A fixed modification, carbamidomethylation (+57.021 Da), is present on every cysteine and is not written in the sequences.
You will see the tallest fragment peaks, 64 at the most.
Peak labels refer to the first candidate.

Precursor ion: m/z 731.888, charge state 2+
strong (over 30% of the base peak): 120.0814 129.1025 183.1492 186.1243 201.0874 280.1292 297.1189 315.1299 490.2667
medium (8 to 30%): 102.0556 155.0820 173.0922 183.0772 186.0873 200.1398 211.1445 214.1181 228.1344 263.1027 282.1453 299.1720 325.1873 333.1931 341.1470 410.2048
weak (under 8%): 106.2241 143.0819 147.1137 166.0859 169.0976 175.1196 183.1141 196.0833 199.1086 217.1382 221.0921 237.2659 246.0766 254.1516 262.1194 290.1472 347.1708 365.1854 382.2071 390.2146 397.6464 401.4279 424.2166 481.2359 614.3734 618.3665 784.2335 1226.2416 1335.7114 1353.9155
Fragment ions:
166.0859 → y1+ +F
280.1292 → y2+ +N
490.2667 → y4+ +PI
618.3665 → y5+ +K
201.0874 → b2+ +EA
315.1299 → b3+ +N
262.1194 → y2-H2O+
263.1027 → y2-NH3+
183.0772 → b2-H2O+
297.1189 → b3-H2O+
410.2048 → b4-H2O+
481.2359 → b5-H2O+
102.0556 → a1+
173.0922 → a2+
143.0819 → int(AA)
183.1492 → int(PI-CO)
186.0873 → int(AN)
186.1243 → int(GK)
200.1398 → int(NL-CO)
211.1445 → int(PI)
214.1181 → int(AAA)
228.1344 → int(NL)
299.1720 → int(ANL)
325.1873 → int(PIN)
333.1931 → int(FGK)
347.1708 → int(AAFG)
120.0814 → immonium F
Call: EANLAAAFGKPINF
Chance of being right: 90%
Other contenders: none found
Molecular formula: C68H103N17O19 | Theoretical neutral mass: 1461.7616 Da | Share of listed intensity explained: 74% | Bonds covered: 6 of 13 | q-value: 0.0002 | Organism: Mus musculus | Order not fixed by the main ion series: E1-A2, L4-G9, P11-I12

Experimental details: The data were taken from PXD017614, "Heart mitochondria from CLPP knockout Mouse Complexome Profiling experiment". Sample source (organism): Mus musculus. Protease used: trypsin. Recorded on Q Exactive. Fragment peaks have been charge-reduced to 1+ wherever their charge could be determined.